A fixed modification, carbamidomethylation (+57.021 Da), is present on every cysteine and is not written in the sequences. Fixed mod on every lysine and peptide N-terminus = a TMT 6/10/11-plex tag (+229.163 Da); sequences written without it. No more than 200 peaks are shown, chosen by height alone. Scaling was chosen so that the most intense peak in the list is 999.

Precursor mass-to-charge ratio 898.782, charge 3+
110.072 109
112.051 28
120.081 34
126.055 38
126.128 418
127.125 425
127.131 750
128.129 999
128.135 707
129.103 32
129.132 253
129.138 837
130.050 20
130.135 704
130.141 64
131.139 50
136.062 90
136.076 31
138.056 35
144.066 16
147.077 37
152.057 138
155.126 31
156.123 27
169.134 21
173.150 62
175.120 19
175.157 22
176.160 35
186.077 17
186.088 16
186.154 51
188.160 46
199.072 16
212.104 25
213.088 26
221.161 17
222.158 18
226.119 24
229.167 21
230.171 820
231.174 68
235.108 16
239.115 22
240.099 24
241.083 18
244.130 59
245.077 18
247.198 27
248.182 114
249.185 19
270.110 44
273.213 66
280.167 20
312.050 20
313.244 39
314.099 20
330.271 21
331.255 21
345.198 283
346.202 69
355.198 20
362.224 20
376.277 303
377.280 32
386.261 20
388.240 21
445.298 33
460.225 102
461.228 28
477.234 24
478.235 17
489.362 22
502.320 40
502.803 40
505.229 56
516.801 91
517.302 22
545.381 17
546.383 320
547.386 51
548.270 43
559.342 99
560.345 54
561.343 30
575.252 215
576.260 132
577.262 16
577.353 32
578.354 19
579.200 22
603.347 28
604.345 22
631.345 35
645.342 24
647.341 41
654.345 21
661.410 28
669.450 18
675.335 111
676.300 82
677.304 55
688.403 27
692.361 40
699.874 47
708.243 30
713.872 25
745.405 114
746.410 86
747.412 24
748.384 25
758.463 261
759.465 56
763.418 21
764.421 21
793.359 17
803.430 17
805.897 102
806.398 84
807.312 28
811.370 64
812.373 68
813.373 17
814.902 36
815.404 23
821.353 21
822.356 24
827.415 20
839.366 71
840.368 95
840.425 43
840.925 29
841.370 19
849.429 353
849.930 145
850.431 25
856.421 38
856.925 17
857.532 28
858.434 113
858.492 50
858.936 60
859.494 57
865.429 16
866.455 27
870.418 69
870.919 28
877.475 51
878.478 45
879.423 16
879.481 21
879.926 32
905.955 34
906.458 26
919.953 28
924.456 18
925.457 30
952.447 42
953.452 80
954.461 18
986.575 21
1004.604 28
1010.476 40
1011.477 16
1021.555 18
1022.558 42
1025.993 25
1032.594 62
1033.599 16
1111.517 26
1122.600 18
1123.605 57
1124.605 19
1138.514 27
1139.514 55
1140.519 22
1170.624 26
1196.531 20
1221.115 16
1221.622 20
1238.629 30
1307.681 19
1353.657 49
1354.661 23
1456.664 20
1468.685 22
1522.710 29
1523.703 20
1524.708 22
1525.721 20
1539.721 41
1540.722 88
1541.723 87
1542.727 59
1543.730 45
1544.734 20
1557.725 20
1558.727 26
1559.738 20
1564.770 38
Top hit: DCAVKPCHS[+79.9663]DEVPDGIK (very strong)
PTMs: phosphorylation on S9; Molecular formula: C103[13C]12H188N26[15N]3O38PS2; Calculated mass: 2693.3163 Da; Bonds covered: 13 of 16; Protein: ERO1-like protein alpha (Ero1a, Q8R180); Organism: Mus musculus; Measured neutral mass: 2693.324 Da
Fragment assignments: 376.277 (y1 +K), 489.362 (y2 +I), 546.383 (y3 +G), 661.410 (y4 +D), 758.463 (y5 +P), 857.532 (y6 +V), 986.575 (y7 +E), 345.198 (b1 +D), 505.229 (b2 +C), 675.335 (b4 +AV), 1032.594 (b5 +K), 516.801 (b5++), 645.342 (b7++ +PC), 713.872 (b8++ +H), 1170.624 (y9-H3PO4), 1307.681 (y10-H3PO4), 654.345 (y10-H3PO4++), 1564.770 (y12-H3PO4), 748.384 (b9-H3PO4++), 805.897 (b10-H3PO4++), 870.418 (b11-H3PO4++), 919.953 (b12-H3PO4++), 1025.993 (b14-H3PO4++), 477.234 (a2), 548.270 (a3), 647.341 (a4), 1004.604 (a5), 270.110 (int(PDG)), 688.403 (int(CAVK)), 110.072 (imm. H), 230.171 (whole tag), 126.128 (tag reporter), 127.125 (tag reporter), 127.131 (tag reporter), 128.129 (tag reporter), 128.135 (tag reporter), 129.132 (tag reporter), 129.138 (tag reporter), 130.135 (tag reporter), 130.141 (tag reporter), 131.139 (tag reporter), 231.174 (whole tag isotope), 346.202 (b1 isotope), 377.280 (y1 isotope), 517.302 (b5++ isotope), 547.386 (y3 isotope), 759.465 (y5 isotope), 806.398 (b10-H3PO4++ isotope), 870.919 (b11-H3PO4++ isotope), 1033.599 (b5 isotope)

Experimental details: Taxonomy: Mus musculus. Conditions of this sample: strain: C57BL/6J; material: pancreatic islets.